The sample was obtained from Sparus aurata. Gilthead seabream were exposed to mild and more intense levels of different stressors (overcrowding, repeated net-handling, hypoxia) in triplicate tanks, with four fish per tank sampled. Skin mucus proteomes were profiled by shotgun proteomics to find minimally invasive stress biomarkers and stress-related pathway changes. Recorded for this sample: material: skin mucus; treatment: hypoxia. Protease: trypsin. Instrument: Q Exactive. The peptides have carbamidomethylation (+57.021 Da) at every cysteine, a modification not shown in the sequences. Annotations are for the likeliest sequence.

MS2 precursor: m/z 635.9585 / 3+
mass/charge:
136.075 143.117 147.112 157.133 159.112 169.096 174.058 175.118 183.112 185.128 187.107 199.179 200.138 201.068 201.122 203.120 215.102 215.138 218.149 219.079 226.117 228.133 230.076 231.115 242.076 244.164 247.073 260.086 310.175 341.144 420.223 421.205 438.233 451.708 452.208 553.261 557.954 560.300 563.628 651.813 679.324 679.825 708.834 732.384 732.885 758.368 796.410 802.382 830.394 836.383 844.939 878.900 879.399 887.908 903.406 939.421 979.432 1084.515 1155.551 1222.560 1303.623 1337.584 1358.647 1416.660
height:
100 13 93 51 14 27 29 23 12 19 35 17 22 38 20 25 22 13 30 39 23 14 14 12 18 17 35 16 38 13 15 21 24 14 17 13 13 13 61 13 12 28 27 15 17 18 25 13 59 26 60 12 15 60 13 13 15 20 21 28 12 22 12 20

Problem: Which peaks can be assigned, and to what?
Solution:
136.075 imm. Y
147.112 y1
887.908 y14 2+
830.394 y13 2+
219.079 a2
310.175 y2
247.073 b2
708.834 y10 2+
836.383 y6
438.233 y3
1155.551 y8
421.205 y3-NH3
1416.660 y10
242.076 internal DGS-H2O
758.368 y11 2+
260.086 internal DGS
420.223 y3-H2O
879.399 y14-NH3 2+
651.813 y9 2+
553.261 y4
878.900 y14-H2O 2+

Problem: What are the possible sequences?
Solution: MDGSVNFYRPWDQYK
Est. probability: 0.99

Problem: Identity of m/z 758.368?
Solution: Peak m/z 758.368 -> y11 2+: the last 11 residues (VNFYRPWDQYK), charge 2+.

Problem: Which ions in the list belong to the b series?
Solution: b2.